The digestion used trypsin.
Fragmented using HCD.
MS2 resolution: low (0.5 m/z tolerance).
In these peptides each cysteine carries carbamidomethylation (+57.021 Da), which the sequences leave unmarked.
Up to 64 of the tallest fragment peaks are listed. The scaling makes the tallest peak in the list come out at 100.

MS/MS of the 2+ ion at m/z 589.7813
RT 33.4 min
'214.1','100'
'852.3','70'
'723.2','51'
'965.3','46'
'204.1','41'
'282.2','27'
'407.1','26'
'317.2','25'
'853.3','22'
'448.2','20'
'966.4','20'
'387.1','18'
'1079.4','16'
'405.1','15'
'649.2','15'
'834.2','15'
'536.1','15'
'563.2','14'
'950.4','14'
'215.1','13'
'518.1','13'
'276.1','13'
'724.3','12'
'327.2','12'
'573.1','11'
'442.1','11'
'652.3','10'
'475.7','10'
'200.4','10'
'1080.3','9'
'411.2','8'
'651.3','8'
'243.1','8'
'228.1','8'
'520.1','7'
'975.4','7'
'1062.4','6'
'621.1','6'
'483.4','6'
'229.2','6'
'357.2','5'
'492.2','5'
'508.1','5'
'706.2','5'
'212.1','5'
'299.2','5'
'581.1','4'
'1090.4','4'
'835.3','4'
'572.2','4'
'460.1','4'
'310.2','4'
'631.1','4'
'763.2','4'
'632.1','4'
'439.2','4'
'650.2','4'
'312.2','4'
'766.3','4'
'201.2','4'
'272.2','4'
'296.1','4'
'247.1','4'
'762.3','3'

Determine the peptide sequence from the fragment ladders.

Charge 2+ and m/z 589.7813 put the neutral mass of the precursor at 1177.548 Da.

y fragments, read from the C-terminus, starting with one water and one proton (19.018):
y2 204.1: +185.1 = a gap, perhaps A + N, or G + K/Q
y3 317.2: +113.1 = L/I
y4 448.2: +131.0 = M
y5 563.2: +115.0 = D
y6 723.2: +160.0 = C(+57.02)
y7 852.3: +129.1 = E
y8 965.3: +113.0 = L/I
y9 1079.4: +114.1 = N
Step from the final y ion to the whole peptide (MH+): 99.2 = V

b-ion ladder, read starting at the N-terminus, from a single proton (1.007):
b2 214.1: +213.1 = a gap, perhaps G + R, or N + V
b3 327.2: +113.1 = L/I
b ion 975.4: +648.2 = an open gap
Remaining mass between the last b ion and MH+ - H2O: 185.1 = a gap, perhaps A + N, or G + K/Q

These steps get as far as VNLECDML(185.1 Da), leaving the gaps open. L = Leu or Ile.

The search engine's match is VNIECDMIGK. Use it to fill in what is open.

- GK: calculated 185.116, observed 185.1
The peptide's calculated mass is 1177.547 Da.

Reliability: secure
Peak assignments: {"y2": 204.1, "b2": 214.1, "y5++": 282.2, "b3-NH3": 310.2, "y3": 317.2, "b3": 327.2, "b4-NH3": 439.2, "y4": 448.2, "y8++": 483.4, "y5": 563.2, "y6-NH3": 706.2, "y6": 723.2, "y6 M+1": 724.3, "y7-H2O or a7": 834.2, "y7": 852.3, "y7 M+1": 853.3, "y8": 965.3, "y8 M+1": 966.4, "b8": 975.4, "y9-NH3": 1062.4, "y9": 1079.4, "y9 M+1": 1080.3}